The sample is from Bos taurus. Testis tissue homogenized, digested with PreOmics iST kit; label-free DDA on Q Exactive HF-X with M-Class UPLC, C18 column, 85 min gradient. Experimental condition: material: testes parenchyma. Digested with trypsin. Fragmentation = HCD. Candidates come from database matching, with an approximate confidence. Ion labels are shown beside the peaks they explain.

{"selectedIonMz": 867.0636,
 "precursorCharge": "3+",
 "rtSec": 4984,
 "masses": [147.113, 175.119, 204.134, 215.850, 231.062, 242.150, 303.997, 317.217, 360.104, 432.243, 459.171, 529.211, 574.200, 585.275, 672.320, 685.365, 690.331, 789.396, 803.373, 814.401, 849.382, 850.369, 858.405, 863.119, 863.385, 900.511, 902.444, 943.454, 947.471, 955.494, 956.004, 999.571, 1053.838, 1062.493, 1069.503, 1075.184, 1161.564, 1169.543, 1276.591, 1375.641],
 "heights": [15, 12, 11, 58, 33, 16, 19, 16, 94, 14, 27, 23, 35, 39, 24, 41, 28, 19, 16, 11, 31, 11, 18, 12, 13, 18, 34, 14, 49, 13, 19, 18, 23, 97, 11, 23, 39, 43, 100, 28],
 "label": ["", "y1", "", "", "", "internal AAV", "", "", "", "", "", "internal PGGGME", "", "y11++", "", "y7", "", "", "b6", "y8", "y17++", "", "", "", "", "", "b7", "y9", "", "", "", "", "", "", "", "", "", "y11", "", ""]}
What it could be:
* YPDQWIVPGGGMEPEEEPDGAAVR | highly likely
Calculated monoisotopic mass: 2598.1697 Da; Precursor mass error: -0.3 ppm; Bond coverage: 7 of 23; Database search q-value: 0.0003; From protein: diphosphoinositol-polyphosphate diphosphatase (NUDT4, A2VDV0); Residues: 42-65; Neutral mass: 2598.169 Da; Residues whose order the peaks leave open: Y1-I6, P8-E13, P14-E15, P18-V23